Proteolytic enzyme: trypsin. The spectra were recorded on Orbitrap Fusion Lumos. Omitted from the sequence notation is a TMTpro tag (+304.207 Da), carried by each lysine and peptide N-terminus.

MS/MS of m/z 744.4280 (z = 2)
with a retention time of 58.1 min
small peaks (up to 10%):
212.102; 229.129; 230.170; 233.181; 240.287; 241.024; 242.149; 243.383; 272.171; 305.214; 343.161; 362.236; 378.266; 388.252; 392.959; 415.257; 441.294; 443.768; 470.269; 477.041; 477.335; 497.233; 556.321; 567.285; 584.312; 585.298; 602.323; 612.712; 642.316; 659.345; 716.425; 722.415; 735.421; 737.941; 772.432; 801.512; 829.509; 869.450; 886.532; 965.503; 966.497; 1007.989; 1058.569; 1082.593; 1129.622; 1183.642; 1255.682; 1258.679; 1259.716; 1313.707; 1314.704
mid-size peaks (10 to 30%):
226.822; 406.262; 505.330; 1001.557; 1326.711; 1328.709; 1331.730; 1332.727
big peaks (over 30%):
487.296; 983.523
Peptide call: TVPNLGN[+0.9840]GALAR (confidence 0.99)
Formula: C58[13C]7H111N17[15N]2O20
Error: -0.9 ppm
Intensity explained: 61%
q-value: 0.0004
Protein: HTH cro/C1-type domain-containing protein (Bd1749, Q6MM90)
Location: 148-159
Protein's organism: Bdellovibrio bacteriovorus
Measured neutral mass: 1486.841 Da
Order taken from the database: P3-N4, L10-R12
Fragment ions: 487.296 y5; 602.323 y6; 659.345 y7; 772.432 y8; 983.523 y10; 1082.593 y11; 406.262 b1; 505.330 b2; 716.425 b4; 829.509 b5; 886.532 b6; 1001.557 b7; 1058.569 b8; 1129.622 b9; 229.129 y2-NH3; 470.269 y5-NH3; 585.298 y6-NH3; 642.316 y7-NH3; 869.450 y9-NH3; 966.497 y10-NH3; 378.266 a1; 477.335 a2; 801.512 a5; 735.421 precursor-H2O²⁺; 212.102 int(PN); 242.149 int(GAL); 343.161 int(LGN[+0.9840]G); 497.233 int(PNLGN[+0.9840]); 305.214 whole tag